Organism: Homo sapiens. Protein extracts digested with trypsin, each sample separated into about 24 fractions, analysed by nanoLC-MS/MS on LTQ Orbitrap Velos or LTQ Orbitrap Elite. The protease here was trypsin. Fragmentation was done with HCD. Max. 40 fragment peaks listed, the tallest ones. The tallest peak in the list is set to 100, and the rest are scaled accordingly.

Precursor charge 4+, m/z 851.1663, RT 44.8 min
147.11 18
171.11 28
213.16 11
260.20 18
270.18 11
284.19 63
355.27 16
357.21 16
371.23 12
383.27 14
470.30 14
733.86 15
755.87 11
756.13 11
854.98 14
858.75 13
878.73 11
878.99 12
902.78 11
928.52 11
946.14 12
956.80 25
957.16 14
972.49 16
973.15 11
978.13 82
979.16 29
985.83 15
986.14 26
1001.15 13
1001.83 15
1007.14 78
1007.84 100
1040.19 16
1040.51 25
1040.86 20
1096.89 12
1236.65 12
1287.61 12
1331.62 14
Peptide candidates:
1. LGLVSPESM[+15.9949]DNYSHFHELRVTEEEINVLK (highly likely, 90%)
PTMs: oxidation on M9; Molecular formula: C149H233N39O50S; Monoisotopic mass: 3400.6609 Da; Precursor error: -7.3 ppm; Protein match: Ankycorbin (RAI14, Q9P0K7); Residues: 508-536; Protein's organism: Homo sapiens
Fragment ions:
147.11 18 y(1)
171.11 28 b(2)
213.16 11 unassigned
260.20 18 y(2)
270.18 11 internal GLV
284.19 63 b(3)
355.27 16 a(4)
357.21 16 internal GLVS
371.23 12 unassigned
383.27 14 b(4)
470.30 14 b(5)
733.86 15 unassigned
755.87 11 unassigned
756.13 11 unassigned
854.98 14 y(14)++
858.75 13 unassigned
878.73 11 unassigned
878.99 12 unassigned
902.78 11 y(22)+++
928.52 11 unassigned
946.14 12 unassigned
956.80 25 unassigned
957.16 14 unassigned
972.49 16 unassigned
973.15 11 unassigned
978.13 82 y(24)+++
979.16 29 unassigned
985.83 15 unassigned
986.14 26 unassigned
1001.15 13 unassigned
1001.83 15 unassigned
1007.14 78 y(25)+++
1007.84 100 unassigned
1040.19 16 unassigned
1040.51 25 unassigned
1040.86 20 unassigned
1096.89 12 unassigned
1236.65 12 unassigned
1287.61 12 unassigned
1331.62 14 unassigned